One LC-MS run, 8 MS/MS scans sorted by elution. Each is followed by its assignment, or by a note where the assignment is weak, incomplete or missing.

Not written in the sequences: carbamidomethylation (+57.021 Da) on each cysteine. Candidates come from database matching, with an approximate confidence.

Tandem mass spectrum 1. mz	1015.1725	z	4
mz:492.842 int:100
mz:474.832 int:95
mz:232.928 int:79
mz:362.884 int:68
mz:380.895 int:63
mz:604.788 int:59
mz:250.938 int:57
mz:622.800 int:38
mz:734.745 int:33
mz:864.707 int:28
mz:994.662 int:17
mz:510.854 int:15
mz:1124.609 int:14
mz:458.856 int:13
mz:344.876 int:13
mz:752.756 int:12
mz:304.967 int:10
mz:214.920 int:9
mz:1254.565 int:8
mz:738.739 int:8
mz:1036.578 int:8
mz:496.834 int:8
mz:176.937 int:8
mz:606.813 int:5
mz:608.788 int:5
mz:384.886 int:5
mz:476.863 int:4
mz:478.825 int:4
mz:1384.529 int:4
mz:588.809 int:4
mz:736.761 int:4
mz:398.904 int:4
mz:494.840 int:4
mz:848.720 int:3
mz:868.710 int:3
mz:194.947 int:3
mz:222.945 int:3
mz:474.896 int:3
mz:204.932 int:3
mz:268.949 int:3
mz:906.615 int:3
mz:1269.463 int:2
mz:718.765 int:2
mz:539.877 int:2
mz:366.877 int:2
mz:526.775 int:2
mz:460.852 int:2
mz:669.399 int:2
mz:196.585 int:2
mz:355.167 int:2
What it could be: not identified

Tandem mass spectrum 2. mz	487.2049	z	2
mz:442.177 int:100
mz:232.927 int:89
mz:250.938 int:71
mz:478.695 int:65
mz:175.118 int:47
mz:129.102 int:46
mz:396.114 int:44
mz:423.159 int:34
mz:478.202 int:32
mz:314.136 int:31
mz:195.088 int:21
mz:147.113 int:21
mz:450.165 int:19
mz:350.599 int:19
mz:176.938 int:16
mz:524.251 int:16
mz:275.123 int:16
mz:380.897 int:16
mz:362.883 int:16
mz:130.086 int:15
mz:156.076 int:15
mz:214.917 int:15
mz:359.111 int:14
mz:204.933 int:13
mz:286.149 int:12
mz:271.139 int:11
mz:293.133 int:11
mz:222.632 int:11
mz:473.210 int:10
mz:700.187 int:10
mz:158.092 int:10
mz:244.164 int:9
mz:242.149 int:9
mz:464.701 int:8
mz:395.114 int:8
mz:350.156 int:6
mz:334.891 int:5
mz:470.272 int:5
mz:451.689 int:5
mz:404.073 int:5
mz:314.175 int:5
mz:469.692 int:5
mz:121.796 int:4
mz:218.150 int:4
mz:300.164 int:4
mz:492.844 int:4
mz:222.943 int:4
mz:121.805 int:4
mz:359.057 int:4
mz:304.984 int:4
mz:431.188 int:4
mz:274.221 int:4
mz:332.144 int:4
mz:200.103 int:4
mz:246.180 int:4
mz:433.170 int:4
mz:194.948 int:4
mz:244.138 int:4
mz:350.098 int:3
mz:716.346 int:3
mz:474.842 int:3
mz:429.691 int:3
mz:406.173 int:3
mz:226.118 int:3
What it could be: no confident match

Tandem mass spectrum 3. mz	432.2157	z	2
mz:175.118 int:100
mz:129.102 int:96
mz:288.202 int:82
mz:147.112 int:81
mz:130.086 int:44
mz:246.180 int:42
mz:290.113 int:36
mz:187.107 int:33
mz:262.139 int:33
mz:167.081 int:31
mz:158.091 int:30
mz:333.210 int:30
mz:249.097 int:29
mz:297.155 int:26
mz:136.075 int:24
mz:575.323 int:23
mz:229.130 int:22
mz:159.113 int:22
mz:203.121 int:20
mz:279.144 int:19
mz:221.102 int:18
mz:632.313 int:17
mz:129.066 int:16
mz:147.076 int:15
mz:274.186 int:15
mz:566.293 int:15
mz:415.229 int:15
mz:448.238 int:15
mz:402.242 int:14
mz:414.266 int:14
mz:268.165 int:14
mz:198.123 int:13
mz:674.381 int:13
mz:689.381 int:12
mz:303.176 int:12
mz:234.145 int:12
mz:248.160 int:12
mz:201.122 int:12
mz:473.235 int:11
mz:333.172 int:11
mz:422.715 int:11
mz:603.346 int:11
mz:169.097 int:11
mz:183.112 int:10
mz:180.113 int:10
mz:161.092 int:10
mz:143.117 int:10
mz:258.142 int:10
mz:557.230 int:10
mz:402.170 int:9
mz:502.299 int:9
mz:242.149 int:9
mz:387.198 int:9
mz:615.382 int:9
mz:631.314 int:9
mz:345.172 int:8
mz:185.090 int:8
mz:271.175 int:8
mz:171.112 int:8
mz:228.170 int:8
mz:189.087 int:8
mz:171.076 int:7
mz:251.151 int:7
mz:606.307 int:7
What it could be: not identified

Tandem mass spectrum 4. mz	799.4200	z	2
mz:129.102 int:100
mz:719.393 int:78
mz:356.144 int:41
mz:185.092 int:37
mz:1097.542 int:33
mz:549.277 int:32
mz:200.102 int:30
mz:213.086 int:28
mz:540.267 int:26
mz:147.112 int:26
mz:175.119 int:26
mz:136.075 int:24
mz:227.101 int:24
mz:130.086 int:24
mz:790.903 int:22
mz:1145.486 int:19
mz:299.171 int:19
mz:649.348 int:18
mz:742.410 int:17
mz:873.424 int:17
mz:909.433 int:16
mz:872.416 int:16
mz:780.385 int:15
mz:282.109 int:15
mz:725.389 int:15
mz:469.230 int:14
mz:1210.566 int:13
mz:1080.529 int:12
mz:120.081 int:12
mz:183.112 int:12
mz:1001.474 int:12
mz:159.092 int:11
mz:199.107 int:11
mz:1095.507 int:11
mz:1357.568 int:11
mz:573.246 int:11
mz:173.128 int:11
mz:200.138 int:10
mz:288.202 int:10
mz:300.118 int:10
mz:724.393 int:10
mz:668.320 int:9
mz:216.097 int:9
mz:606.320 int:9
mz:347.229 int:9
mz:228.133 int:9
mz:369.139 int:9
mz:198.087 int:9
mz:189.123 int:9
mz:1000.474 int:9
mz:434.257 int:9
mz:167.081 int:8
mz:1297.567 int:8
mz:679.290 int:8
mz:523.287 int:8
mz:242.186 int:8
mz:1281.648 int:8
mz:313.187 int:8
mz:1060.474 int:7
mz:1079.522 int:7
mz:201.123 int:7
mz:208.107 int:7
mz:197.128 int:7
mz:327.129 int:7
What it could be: no confident match

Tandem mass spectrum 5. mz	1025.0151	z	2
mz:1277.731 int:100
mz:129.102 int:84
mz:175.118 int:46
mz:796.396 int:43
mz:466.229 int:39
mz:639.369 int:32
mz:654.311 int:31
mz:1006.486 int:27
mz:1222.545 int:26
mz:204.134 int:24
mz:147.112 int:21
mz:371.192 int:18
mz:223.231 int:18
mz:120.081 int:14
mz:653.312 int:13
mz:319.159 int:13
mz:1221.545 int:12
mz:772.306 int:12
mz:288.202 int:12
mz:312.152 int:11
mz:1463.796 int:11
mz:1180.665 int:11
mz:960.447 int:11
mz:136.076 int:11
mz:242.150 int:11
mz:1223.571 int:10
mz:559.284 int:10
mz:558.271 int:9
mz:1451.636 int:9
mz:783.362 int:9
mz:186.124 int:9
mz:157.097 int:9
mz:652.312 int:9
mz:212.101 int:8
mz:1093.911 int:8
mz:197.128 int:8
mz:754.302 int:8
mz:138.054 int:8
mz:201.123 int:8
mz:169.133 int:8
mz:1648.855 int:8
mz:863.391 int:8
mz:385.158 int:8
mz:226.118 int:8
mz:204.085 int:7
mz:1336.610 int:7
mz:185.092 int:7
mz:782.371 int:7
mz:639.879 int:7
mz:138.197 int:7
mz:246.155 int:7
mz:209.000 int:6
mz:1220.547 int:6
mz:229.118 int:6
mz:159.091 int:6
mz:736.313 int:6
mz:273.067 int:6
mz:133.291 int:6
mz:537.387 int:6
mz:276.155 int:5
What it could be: no confident match

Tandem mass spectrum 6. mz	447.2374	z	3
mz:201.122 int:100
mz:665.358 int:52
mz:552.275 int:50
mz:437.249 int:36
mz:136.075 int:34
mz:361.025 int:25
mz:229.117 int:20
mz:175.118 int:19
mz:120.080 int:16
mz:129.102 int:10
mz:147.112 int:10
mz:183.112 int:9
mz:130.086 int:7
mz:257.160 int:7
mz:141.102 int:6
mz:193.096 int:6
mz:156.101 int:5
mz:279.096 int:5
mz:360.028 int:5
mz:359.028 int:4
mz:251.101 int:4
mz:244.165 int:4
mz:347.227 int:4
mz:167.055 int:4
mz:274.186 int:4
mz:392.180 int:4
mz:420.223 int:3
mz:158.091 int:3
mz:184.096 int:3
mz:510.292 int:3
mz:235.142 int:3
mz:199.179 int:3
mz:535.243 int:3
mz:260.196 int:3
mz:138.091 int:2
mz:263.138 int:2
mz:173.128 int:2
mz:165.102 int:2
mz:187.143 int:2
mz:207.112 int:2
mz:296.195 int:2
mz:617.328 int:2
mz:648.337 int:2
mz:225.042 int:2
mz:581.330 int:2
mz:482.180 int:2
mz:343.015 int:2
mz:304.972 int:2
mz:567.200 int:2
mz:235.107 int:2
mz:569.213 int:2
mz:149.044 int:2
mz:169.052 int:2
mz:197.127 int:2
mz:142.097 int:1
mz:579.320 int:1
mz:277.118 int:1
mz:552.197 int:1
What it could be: unidentified

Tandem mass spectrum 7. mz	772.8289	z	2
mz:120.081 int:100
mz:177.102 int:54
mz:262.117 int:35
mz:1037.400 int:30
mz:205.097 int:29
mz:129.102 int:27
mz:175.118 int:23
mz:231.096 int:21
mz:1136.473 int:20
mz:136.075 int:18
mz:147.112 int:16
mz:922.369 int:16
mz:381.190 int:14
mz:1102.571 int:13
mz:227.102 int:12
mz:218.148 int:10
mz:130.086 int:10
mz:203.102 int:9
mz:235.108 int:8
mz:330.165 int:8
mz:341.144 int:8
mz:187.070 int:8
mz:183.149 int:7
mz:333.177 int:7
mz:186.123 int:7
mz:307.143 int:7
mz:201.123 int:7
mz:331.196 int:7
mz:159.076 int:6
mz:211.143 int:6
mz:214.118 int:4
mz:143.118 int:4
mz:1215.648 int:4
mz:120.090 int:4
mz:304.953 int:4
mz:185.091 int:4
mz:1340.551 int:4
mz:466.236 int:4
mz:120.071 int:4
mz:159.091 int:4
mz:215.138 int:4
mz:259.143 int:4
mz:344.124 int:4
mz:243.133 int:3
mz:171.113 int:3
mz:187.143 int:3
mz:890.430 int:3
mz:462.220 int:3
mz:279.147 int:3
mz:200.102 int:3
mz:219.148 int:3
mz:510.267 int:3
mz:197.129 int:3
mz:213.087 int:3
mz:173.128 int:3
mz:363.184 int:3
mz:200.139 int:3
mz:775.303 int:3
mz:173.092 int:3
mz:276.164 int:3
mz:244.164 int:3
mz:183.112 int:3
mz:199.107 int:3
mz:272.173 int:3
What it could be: no confident match

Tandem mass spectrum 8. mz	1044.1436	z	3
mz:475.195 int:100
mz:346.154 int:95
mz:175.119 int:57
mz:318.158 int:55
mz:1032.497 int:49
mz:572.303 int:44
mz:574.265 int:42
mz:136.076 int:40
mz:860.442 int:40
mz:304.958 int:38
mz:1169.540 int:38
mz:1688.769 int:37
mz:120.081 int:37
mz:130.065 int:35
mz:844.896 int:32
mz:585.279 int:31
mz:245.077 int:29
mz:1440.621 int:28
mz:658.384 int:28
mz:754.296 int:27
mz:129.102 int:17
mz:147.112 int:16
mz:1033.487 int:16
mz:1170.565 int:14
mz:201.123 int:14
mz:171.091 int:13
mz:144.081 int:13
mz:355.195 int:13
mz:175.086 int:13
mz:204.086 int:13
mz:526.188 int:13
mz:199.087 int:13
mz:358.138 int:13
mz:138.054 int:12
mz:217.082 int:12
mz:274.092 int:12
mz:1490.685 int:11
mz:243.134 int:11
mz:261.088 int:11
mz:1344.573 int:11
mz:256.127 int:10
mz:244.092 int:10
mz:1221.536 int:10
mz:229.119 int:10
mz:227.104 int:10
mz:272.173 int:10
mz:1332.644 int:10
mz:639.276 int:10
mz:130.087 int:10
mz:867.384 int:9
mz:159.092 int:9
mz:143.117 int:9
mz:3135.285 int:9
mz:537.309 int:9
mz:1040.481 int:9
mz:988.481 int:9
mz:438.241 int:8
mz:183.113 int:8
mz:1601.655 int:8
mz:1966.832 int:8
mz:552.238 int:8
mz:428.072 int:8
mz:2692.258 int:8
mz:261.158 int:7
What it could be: not identified

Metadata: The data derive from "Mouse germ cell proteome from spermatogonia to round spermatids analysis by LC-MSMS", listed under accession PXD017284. Organism: Mus musculus. Sample conditions: material: male germ cells; fraction: fraction 1. Enzymatic digestion was performed using trypsin. Acquired on Q Exactive HF with HCD.